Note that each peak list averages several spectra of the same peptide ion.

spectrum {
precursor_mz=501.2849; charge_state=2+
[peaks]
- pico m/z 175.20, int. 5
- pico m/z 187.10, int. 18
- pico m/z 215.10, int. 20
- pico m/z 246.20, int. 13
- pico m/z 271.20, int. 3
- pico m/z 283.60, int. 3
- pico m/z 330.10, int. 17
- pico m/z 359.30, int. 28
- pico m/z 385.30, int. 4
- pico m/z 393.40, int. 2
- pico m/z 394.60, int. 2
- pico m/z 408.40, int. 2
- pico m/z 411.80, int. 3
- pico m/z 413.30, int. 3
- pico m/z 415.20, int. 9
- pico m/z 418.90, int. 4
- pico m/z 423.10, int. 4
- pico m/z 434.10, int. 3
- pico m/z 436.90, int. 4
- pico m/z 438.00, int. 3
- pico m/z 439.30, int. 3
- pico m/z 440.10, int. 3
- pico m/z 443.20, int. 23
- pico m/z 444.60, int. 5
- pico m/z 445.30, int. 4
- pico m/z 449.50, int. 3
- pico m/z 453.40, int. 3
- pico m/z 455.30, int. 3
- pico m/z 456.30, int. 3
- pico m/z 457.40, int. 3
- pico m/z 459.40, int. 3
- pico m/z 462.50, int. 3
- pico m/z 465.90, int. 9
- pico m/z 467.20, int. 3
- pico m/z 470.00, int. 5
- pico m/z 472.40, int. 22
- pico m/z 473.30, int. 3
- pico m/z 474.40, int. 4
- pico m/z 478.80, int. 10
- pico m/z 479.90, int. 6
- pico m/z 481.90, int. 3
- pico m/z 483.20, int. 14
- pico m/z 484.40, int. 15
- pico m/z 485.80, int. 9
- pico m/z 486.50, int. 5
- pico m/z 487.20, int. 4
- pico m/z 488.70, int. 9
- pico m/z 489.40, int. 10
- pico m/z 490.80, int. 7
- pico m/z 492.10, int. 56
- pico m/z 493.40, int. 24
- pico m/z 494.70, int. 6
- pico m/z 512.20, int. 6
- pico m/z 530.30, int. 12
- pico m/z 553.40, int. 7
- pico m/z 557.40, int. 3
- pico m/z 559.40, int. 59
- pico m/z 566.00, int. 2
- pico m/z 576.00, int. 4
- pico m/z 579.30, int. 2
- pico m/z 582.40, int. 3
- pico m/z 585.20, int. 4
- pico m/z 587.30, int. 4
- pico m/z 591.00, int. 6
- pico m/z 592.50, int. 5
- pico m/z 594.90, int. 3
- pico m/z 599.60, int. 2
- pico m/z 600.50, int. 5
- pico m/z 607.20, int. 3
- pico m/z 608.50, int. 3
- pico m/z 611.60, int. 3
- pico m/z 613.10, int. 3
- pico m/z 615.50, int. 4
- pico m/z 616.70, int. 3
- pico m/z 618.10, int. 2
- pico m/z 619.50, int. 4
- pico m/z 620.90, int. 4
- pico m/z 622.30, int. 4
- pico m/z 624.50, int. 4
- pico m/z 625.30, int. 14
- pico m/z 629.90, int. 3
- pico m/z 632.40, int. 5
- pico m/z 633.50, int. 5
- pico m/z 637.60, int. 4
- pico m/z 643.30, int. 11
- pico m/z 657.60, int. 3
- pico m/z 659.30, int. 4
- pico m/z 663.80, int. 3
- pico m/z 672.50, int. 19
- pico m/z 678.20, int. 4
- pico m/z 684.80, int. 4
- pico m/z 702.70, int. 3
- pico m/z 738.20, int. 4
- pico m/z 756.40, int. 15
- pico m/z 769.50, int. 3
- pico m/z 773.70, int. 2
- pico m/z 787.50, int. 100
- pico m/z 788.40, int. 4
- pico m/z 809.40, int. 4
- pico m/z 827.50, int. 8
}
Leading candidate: DVDLSIIAR
How sure: high
Lower-ranked matches: none
PTMs: none; Formula: C43H76N12O15
Annotated peaks:
175.20  y1
246.20  y2
359.30  y3
472.40  y4
559.40  y5
672.50  y6
787.50  y7
215.10  b2
330.10  b3
443.20  b4
530.30  b5
643.30  b6
756.40  b7
827.50  b8
455.30  y4-17
769.50  y7-18
625.30  b6-18
187.10  a2
492.10  parent-18(2+)
473.30  y4 iso1
788.40  y7 iso1

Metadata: The material is from Schizosaccharomyces pombe. These are CID spectra. Fragments were measured at unit resolution, so match them within 0.5 m/z.